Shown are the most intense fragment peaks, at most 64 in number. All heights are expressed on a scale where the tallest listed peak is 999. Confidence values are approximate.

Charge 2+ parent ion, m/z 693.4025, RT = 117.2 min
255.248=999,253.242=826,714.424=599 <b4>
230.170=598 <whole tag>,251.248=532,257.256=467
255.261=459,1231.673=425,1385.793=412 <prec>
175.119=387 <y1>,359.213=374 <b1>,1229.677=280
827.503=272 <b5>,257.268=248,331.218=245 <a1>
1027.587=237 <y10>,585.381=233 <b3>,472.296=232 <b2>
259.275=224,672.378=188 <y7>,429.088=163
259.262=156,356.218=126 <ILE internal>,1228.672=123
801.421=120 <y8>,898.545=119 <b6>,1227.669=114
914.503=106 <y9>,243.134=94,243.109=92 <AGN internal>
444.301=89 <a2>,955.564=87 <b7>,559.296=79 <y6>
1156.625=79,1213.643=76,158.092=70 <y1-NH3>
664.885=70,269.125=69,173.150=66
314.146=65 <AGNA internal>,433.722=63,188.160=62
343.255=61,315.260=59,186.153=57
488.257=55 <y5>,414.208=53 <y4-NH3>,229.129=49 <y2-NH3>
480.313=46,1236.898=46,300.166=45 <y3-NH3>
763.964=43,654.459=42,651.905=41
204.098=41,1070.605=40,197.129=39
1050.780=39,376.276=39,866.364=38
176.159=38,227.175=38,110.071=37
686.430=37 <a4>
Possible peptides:
1) (tmt)-EILELAGNAAR | almost certain, 99%
Modified residues: a TMT 6/10/11-plex tag on the N-terminus
Molecular formula: C57[13C]4H105N16[15N]O19
Error: +2.0 ppm
Explained intensity: 44%
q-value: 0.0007
Precursor neutral mass: 1384.790 Da
Peptide ends: one end was not made by the enzyme

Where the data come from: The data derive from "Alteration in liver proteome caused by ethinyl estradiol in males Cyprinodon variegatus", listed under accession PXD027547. In terms of species, the sample is from Cyprinodon variegatus. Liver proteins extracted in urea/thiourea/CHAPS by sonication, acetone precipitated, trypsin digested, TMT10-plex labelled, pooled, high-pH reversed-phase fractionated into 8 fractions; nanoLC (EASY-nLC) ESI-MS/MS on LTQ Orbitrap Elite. Experimental condition: run type: fraction series; material: liver; sex: male; TMT mix: 5 ethinyl estradiol 100 ng/L pools and 5 solvent control (DMSO) pools; time: 7 days exposure. Protein digestion was performed with trypsin. Tandem mass spectra were obtained on LTQ Orbitrap Elite.